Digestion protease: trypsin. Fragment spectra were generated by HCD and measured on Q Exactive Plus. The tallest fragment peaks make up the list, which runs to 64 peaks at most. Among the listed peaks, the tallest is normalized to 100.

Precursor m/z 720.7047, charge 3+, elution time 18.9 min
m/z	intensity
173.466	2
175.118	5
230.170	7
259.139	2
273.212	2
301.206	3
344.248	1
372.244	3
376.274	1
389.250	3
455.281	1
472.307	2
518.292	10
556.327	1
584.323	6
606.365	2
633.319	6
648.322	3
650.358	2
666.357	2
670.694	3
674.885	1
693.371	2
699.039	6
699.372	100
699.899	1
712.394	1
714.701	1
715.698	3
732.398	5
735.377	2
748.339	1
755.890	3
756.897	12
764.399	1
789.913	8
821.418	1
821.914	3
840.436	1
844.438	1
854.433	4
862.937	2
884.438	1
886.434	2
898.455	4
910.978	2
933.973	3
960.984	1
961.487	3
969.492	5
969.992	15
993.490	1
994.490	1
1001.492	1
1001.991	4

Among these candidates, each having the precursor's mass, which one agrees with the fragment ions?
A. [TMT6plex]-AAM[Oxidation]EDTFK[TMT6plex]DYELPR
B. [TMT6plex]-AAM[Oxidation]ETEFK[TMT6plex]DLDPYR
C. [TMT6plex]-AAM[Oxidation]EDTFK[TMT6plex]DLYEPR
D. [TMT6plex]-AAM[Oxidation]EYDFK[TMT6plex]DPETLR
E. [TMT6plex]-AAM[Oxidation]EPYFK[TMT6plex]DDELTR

E - [TMT6plex]-AAM[Oxidation]EPYFK[TMT6plex]DDELTR.

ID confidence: 99%
Ion assignments:
| m/z | ion |
|---|---|
| 175.12 | y1 |
| 389.25 | y3 |
| 518.29 | y4 |
| 633.32 | y5 |
| 748.34 | y6 |
| 756.90 | y10^2 |
| 821.42 | y11^2 |
| 301.21 | b1 |
| 372.24 | b2 |
| 648.32 | b4 |
| 764.40 | b9^2 |
| 821.91 | b10^2 |
| 886.43 | b11^2 |
| 993.49 | b13^2 |
| 259.14 | y2-17 |
| 699.37 | y9-18^2 |
| 455.28 | b3-64 |
| 584.32 | b4-64 |
| 844.44 | b6-64 |
| 755.89 | b9-17^2 |
| 933.97 | b12-18^2 |
| 273.21 | a1 |
| 344.25 | a2 |
| 714.70 | p-18^3 |
| 230.17 | intact tag |